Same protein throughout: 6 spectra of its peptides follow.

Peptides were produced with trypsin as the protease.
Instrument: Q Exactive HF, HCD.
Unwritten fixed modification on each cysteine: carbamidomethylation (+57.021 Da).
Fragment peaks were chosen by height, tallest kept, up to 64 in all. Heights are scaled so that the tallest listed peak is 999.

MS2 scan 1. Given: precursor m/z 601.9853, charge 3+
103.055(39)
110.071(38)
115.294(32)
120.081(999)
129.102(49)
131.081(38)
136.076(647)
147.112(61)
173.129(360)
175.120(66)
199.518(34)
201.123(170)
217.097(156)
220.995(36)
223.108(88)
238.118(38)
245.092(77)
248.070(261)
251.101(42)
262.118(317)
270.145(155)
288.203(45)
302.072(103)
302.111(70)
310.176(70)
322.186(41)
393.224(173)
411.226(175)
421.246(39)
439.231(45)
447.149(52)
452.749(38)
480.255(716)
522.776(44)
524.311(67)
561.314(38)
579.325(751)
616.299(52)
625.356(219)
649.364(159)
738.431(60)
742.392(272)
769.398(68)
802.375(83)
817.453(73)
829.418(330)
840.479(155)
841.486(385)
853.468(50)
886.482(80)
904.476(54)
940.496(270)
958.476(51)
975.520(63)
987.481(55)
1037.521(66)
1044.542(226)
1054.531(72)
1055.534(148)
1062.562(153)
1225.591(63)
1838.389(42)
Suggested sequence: ITSHPLPASASYVSAFR (very strong, 99%)
Fragment annotation: 175.12: y1 | 322.19: y2 | 393.22: y3 | 480.26: y4 | 579.33: y5 | 742.39: y6 | 829.42: y7 | 987.48: y9 | 439.23: b4 | 649.36: b6 | 817.45: b8 | 904.48: b9 | 452.75: b9++ | 975.52: b10 | 1062.56: b11 | 561.31: y5-H2O | 886.48: b9-H2O | 1044.54: b11-H2O | 522.78: b11-H2O++ | 223.11: internal SY-CO | 251.10: internal SY | 110.07: Imm-H | 120.08: Imm-F | 136.08: Imm-Y
Likely also present: FNSDITLTYK/2 at m/z 601.31, with 147.11: y1 | 262.12: b2 | 310.18: y2 | 411.23: y3 | 625.36: y5 | 853.47: y7 | 940.50: y8

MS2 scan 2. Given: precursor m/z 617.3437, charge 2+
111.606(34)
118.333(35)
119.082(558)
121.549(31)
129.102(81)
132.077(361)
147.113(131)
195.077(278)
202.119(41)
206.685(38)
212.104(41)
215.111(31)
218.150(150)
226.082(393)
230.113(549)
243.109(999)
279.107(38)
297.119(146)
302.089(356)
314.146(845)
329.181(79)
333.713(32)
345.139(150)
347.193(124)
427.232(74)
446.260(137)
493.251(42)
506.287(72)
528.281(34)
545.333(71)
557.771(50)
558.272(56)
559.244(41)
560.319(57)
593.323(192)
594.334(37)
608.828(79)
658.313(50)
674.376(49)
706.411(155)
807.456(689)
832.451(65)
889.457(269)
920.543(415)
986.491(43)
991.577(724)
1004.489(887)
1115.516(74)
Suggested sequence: NQAITLSGSSKK (very strong, 99%)
Fragment annotation: 147.11: y1 | 506.29: y5 | 593.32: y6 | 706.41: y7 | 807.46: y8 | 920.54: y9 | 991.58: y10 | 560.32: y11++ | 243.11: b2 | 314.15: b3 | 427.23: b4 | 528.28: b5 | 129.10: y1-H2O | 226.08: b2-NH3 | 297.12: b3-NH3 | 215.11: a2 | 608.83: precursor-NH3++

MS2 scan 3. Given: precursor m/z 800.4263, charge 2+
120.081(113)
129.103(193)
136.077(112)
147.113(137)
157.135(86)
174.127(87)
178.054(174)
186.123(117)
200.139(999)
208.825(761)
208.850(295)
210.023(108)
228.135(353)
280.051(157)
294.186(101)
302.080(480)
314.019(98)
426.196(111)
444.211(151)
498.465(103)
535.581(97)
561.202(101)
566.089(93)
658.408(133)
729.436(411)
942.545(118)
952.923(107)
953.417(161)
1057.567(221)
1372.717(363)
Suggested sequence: NIDTVDNVANQIRK (very strong, 99%)
Fragment annotation: 147.11: y1 | 658.41: y5 | 729.44: y6 | 942.55: y8 | 1057.57: y9 | 1372.72: y12 | 228.14: b2 | 444.21: b4 | 129.10: y1-H2O | 426.20: b4-H2O | 200.14: a2

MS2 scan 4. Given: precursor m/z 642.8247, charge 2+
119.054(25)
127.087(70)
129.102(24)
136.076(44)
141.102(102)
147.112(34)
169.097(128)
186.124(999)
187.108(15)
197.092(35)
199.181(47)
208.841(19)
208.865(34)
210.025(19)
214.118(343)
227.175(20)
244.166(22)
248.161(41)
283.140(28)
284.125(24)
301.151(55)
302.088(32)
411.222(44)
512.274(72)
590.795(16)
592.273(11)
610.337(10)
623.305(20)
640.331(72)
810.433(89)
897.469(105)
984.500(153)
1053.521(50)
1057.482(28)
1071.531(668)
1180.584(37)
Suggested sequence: NVSSSGIQTYTK (very strong, 99%)
Fragment annotation: 147.11: y1 | 248.16: y2 | 411.22: y3 | 512.27: y4 | 640.33: y5 | 810.43: y7 | 897.47: y8 | 984.50: y9 | 1071.53: y10 | 214.12: b2 | 301.15: b3 | 129.10: y1-H2O | 623.31: y5-NH3 | 1053.52: y10-H2O | 197.09: b2-NH3 | 283.14: b3-H2O | 284.13: b3-NH3 | 186.12: a2 | 169.10: internal VS-H2O | 187.11: internal VS | 136.08: Imm-Y

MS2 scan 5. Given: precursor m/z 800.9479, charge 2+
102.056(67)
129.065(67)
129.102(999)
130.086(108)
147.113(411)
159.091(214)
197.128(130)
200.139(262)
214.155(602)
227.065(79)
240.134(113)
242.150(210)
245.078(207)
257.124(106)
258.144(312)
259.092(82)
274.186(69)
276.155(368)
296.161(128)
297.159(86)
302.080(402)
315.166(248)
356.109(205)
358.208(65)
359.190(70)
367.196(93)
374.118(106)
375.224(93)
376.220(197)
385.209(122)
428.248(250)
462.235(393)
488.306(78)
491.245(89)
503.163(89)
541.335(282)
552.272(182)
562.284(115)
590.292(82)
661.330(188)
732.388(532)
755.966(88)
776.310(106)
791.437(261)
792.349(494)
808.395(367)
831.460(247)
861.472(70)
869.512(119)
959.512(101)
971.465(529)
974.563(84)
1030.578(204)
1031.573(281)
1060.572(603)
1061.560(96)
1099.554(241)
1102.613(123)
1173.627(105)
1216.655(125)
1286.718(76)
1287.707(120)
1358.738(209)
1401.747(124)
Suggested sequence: AKDLLTQVGLADQTK (very strong, 99%)
Fragment annotation: 147.11: y1 | 376.22: y3 | 491.25: y4 | 562.28: y5 | 732.39: y7 | 831.46: y8 | 959.51: y9 | 1060.57: y10 | 1173.63: y11 | 1286.72: y12 | 1401.75: y13 | 200.14: b2 | 315.17: b3 | 428.25: b4 | 541.34: b5 | 869.51: b8 | 129.10: y1-H2O | 130.09: y1-NH3 | 358.21: y3-H2O | 359.19: y3-NH3 | 297.16: b3-H2O | 242.15: internal GLA
Likely also present: EDEEKYFAQWEK/2 at m/z 801.36, with 245.08: b2 | 276.16: y2 | 374.12: b3 | 462.24: y3 | 503.16: b4 | 590.29: y4 | 661.33: y5 | 808.40: y6 | 971.47: y7 | 1099.55: y8

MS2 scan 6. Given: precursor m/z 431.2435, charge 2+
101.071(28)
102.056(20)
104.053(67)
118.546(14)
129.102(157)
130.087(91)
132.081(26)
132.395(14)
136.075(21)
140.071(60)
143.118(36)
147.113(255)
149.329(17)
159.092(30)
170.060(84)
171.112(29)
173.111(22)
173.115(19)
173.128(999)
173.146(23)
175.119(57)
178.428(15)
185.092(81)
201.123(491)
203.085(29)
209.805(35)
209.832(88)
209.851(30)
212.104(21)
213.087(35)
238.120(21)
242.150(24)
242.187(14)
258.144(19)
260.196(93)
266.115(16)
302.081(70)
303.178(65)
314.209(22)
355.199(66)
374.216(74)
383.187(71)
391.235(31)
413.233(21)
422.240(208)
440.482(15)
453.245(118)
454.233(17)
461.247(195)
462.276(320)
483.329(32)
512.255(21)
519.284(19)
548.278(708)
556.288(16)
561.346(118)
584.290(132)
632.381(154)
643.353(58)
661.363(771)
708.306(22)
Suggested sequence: SLLSSAGAR (very strong, 99%)
Fragment annotation: 175.12: y1 | 303.18: y3 | 374.22: y4 | 461.25: y5 | 548.28: y6 | 661.36: y7 | 201.12: b2 | 314.21: b3 | 643.35: y7-H2O | 173.13: a2 | 422.24: precursor-H2O++

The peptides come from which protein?
ABC transporter ATP-binding protein (BSQ49_00855, A0A3S6QRM8, Liquorilactobacillus hordei).

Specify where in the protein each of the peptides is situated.
AKDLLTQVGLADQTK (124-138), ITSHPLPASASYVSAFR (239-255), NVSSSGIQTYTK (371-382), NQAITLSGSSKK (405-416), SLLSSAGAR (471-479), NIDTVDNVANQIRK (491-504).

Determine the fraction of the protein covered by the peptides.
They account for 79 of the protein's 663 residues (12%).